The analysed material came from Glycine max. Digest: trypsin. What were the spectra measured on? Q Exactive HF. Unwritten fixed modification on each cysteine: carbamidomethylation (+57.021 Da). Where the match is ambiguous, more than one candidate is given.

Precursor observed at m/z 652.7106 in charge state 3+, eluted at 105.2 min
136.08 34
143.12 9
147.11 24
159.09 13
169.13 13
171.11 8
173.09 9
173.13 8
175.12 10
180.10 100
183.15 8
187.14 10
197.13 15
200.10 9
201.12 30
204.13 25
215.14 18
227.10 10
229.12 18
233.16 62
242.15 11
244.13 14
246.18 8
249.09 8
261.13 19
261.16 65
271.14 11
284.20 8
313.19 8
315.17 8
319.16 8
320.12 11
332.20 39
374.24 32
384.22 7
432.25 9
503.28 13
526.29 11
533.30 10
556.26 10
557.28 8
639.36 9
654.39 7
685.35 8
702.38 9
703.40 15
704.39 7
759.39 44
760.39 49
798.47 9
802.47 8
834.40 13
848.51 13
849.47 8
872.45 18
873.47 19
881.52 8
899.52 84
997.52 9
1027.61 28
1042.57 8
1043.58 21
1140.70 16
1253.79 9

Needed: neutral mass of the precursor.
The value is 1955.110 Da, the product of (m/z − 1.00728) and 3.

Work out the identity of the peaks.
m/z 147.11: y1
m/z 197.13: b2-CH4SO
m/z 204.13: y2
m/z 244.13: y3-NH3
m/z 261.13: b2
m/z 261.16: y3
m/z 271.14: AAQ internal
m/z 313.19: AQL internal
m/z 315.17: TAAA internal
m/z 320.12: M[Oxidation]TA internal
m/z 374.24: y4
m/z 384.22: AAQL internal
m/z 503.28: y5
m/z 526.29: PVSLE internal
m/z 557.28: b6-H2O
m/z 703.40: y7
m/z 802.47: y8
m/z 848.51: y17^2+
m/z 881.52: y9-H2O
m/z 899.52: y9
m/z 1027.61: y10
m/z 1140.70: y11
m/z 1253.79: y12

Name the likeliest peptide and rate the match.
IM[Oxidation]TAAAQLIKPVSLELGGK
Confidence: 0.99
Could also be: none in contention